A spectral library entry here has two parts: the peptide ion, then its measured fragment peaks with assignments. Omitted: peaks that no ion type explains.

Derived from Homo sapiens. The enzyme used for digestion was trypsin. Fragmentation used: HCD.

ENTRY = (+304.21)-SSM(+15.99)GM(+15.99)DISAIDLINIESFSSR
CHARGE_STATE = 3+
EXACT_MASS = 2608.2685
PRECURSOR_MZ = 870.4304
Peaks
120.080 [192] [imm(F)]
141.065 [61] [int. SA-18]
157.133 [125] [int. AI-28]
158.092 [132] [y1-17]
159.076 [128] [int. SA]
175.119 [301] [y1]
183.112 [116] [int. IS-18]
185.128 [61] [int. AI]
200.139 [176] [int. IN-28]
201.123 [331] [int. IS]
205.064 [92] [int. M(+15.99)G]
228.134 [255] [int. IN]
229.118 [213] [int. DI]
245.124 [97] [y2-17]
262.150 [105] [y2]
263.069 [118] [int. M(+15.99)D]
300.155 [133] [int. AID]
305.214 [68] [tag ion]
320.090 [264] [int. GM(+15.99)D]
341.218 [81] [int. LIN]
342.202 [105] [int. IDL]
349.182 [157] [y3]
387.186 [263] [int. DISA]
392.245 [278] [b1]
456.244 [67] [int. DLIN]
461.267 [129] [b2-18]
479.277 [273] [b2]
496.249 [128] [y4]
562.314 [93] [b3-64]
583.281 [519] [y5]
619.336 [129] [b4-64]
626.312 [498] [b3]
665.321 [60] [b4-18]
683.333 [712] [b4]
694.313 [81] [y6-18]
712.323 [571] [y6]
766.370 [105] [b5-64]
825.408 [304] [y7]
830.368 [270] [b5]
881.397 [410] [b6-64]
922.422 [160] [y8-17]
939.450 [999] [y8]
945.394 [860] [b6]
994.481 [125] [b7-64]
1052.533 [752] [y9]
1058.478 [306] [b7]
1081.513 [67] [b8-64]
1145.510 [92] [b8]
1165.618 [339] [y10]
1216.546 [135] [b9]
1263.623 [65] [y11-17]
1280.643 [651] [y11]
1380.659 [69] [b11-64]
1393.725 [245] [y12]
1444.659 [65] [b11]
1464.764 [118] [y13]
1465.766 [144] [y13 13C]
1551.797 [334] [y14]
1552.800 [388] [y14 13C]
$$$$
Posterior probability: 99%